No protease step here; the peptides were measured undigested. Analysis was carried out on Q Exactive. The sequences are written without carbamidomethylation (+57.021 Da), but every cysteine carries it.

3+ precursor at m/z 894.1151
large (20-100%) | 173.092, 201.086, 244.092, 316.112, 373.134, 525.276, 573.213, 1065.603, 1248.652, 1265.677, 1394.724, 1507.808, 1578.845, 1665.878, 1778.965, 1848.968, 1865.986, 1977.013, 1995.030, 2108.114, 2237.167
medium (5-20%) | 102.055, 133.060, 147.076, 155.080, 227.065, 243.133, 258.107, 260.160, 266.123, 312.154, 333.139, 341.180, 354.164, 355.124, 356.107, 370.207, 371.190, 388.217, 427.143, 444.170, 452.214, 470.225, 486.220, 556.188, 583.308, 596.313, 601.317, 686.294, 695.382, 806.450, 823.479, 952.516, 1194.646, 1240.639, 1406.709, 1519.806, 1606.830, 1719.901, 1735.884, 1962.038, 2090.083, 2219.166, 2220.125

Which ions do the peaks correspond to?
147.076	y(1)
260.160	y(2)
388.217	y(3)
525.276	y(4)
596.313	y(5)
695.382	y(6)
823.479	y(7)
952.516	y(8)
1065.603	y(9)
1194.646	y(10)
1265.677	y(11)
1394.724	y(12)
1507.808	y(13)
1578.845	y(14)
1665.878	y(15)
1778.965	y(16)
1865.986	y(17)
1995.030	y(18)
2108.114	y(19)
2237.167	y(20)
201.086	b(2)
316.112	b(3)
444.170	b(4)
573.213	b(5)
686.294	b(6)
243.133	y(2)-17
370.207	y(3)-18
371.190	y(3)-17
806.450	y(7)-17
1248.652	y(11)-17
1848.968	y(17)-17
1977.013	y(18)-18
2219.166	y(20)-18
2220.125	y(20)-17
427.143	b(4)-17
556.188	b(5)-17
173.092	a(2)
244.092	internal DQ
258.107	internal QE
266.123	internal HQ
355.124	internal EDQ-18
373.134	internal EDQ
486.220	internal DQEL
102.055	Imm-E

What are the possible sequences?
AEDQELESLSAIEAELEKVAHQLQ
Match probability: 99%

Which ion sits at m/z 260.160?
The ion y(2) gives the peak at m/z 260.160; it corresponds to the last 2 residues (LQ), charge 1+.

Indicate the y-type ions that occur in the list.
y1, y2, y3, y4, y5, y6, y7, y8, y9, y10, y11, y12, y13, y14, y15, y16, y17, y18, y19 and y20.

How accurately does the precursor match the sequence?
Compared with the calculated m/z (894.1152), the error amounts to -0.2 ppm.